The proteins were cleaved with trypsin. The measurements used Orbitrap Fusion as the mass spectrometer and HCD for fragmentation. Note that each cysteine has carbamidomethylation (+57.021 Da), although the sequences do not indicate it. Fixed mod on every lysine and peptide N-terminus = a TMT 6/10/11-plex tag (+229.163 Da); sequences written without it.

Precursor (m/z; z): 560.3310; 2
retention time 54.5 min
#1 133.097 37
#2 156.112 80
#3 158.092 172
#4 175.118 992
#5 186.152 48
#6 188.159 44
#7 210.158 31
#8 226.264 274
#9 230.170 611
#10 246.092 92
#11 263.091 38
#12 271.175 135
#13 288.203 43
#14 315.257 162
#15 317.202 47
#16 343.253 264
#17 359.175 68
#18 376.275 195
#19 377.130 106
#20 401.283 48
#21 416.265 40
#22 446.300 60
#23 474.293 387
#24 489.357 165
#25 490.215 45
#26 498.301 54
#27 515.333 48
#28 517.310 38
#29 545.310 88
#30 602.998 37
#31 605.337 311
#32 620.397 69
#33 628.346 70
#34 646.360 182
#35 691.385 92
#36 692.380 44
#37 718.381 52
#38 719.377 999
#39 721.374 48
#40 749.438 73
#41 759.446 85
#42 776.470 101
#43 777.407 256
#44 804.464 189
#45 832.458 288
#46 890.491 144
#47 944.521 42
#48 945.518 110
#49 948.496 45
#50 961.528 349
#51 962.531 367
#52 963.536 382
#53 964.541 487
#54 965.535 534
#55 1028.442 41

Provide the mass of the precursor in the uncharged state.
It comes to 1118.647 Da, via (m/z − 1.00728) × 2.

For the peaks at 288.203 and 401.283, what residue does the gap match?
Observed 113.080, residue mass 113.084, matched to leucine or isoleucine (L/I).

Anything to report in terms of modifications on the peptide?
Modifications to report: none.

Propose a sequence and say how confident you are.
{"LMMNLLR": "very high, 99%"}

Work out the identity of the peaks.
{"158.092": "y1-NH3", "175.118": "y1", "230.170": "cleaved tag", "246.092": "int MN", "271.175": "y2-NH3", "288.203": "y2", "315.257": "a1", "343.253": "b1", "359.175": "int MNL", "377.130": "int MMN", "401.283": "y3", "446.300": "a2", "474.293": "b2", "490.215": "int MMNL", "498.301": "y4-NH3", "515.333": "y4", "605.337": "b3", "646.360": "y5", "691.385": "a4", "719.377": "b4", "777.407": "y6", "804.464": "a5", "832.458": "b5"}

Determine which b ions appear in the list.
b1, b2, b3, b4 and b5.

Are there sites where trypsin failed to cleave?
No, none.

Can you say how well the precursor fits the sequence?
Calculation gives m/z 560.3326, hence an error of -2.9 ppm.

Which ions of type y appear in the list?
y1, y2, y3, y4, y5 and y6.